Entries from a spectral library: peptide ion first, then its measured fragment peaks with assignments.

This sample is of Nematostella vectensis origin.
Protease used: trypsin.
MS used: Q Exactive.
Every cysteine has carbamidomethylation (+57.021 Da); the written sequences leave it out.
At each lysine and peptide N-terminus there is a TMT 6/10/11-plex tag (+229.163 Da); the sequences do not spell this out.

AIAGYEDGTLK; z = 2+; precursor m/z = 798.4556
158.135 5
175.118 4
176.159 18
188.159 11
230.169 100 cleaved tag
273.211 29 a1
301.206 81 b1
376.274 54 y1
386.295 23 a2
414.290 60 b2
457.332 5 a3
485.327 37 b3
489.360 21 y2
542.348 22 b4
590.405 7 y3
647.426 76 y4
677.416 11 a5
705.410 16 b5
762.452 19 y5
776.441 5
834.453 16 b6
870.452 6
891.495 13 y6
949.480 47 b7
1006.500 7 b8
1054.558 8 y7
1079.553 5 a9
1107.548 13 b9
1111.580 29 y8
1182.617 32 y9
1199.637 9
1220.632 8 b10
1295.700 17 y10
1312.720 9
1366.738 10
1420.757 11
1425.807 5
1437.773 21
1438.772 67
1577.888 15
Conf.: 0.99

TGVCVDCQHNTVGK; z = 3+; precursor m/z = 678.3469
101.071 9 Imm-Q
110.071 100 Imm-H
133.042 20 Imm-C(cam)
176.159 8
178.064 6
221.102 6
230.169 28 cleaved tag
252.108 11 internal HN
276.063 4 internal DC
289.095 4 internal CQ
331.216 6 b1
375.131 5 internal CVD
376.274 10 y1
388.237 6 b2
433.295 52 y2
459.311 5 a3
487.306 20 b3
532.363 29 y3
615.399 4 y4-H2O
633.410 32 y4
647.335 26 b4
655.394 4
718.408 4 a5
729.442 3 y5-H2O
730.427 9 y5-NH3
746.402 12 b5
747.454 30 y5
861.429 36 b6
884.511 16 y6
993.464 5 a7
1021.460 10 b7
1038.485 6
1111.644 5
1121.524 6 a8
1149.518 17 b8
1258.580 6 a9
1286.576 7 b9
1400.616 9 b10
1483.654 4 b11-H2O
2015.998 10
Conf.: 0.99

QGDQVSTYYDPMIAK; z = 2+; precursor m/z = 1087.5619
136.075 7 Imm-Y
140.047 26
150.055 4
164.046 4
168.065 6
176.159 12
188.159 6
204.086 5
229.099 4 internal PM
230.169 59 cleaved tag
266.077 5
284.088 4
307.104 9
325.114 6
330.232 7 a1
355.193 5
369.208 5
376.274 32 y1
415.249 4 b2
447.311 33 y2
530.275 50 b3
560.394 15 y3
658.333 27 b4
715.447 17
729.406 11 a5
757.401 22 b5
788.487 100 y5
844.432 9 b6
903.512 8 y6
927.471 7 b7-H2O
945.478 10 b7
1066.577 6 y7
1090.529 5 b8-H2O
1108.543 9 b8
1229.634 5 y8
1271.604 7 b9
1386.632 52 b10
1417.716 7 y10
2016.978 8
2156.104 5
Conf.: 0.99